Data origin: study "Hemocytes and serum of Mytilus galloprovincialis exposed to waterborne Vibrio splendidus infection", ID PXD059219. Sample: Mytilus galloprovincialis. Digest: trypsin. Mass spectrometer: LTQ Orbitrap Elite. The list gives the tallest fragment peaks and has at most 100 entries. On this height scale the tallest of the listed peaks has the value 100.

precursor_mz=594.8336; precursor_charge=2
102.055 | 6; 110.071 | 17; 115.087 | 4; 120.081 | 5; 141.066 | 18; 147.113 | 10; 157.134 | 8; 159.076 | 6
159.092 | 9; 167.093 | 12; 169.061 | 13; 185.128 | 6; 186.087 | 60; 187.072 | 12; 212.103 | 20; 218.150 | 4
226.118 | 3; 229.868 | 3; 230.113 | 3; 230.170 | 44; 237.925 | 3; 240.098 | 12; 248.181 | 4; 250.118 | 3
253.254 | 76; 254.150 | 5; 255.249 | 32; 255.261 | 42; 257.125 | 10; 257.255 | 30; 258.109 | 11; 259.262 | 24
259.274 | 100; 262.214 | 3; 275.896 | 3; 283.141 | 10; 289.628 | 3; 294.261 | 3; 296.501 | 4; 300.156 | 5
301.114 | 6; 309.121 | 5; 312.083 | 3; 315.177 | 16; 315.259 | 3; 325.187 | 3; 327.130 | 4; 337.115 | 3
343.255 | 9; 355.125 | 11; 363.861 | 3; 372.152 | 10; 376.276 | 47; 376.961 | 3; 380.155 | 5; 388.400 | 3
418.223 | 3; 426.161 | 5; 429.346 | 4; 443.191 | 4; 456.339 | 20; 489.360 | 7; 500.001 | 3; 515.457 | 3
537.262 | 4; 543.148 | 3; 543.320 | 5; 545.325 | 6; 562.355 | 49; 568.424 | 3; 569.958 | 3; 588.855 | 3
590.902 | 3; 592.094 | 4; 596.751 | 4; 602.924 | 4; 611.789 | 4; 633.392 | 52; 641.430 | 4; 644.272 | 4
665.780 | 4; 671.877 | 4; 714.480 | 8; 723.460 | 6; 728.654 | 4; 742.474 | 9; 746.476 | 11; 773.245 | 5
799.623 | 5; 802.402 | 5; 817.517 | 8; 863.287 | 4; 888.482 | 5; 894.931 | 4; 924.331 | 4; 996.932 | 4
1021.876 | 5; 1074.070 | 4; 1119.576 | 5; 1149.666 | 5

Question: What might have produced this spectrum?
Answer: ANADALAWK(tmt)
Reliability: 0.99
Other possibilities: none

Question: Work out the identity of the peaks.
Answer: 186.087 is b2 | 633.392 is y3 | 562.355 is y2 | 376.276 is y1 | 230.170 is cleaved tag | 169.061 is b2-NH3 | 240.098 is b3-NH3 | 746.476 is y4 | 258.109 is int ADA | 355.125 is b4-NH3 | 257.125 is b3 | 372.152 is b4 | 159.092 is W immonium | 817.517 is y5 | 545.325 is y2-NH3 | 301.114 is int NAD | 426.161 is b5-NH3 | 300.156 is int DAL | 443.191 is b5

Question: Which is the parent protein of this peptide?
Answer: Myosin heavy chain 6/7 (MGAL_10B042719, A0A8B6H7X6), residues 2954 to 2962.

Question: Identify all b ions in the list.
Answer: b2, b3, b4 and b5.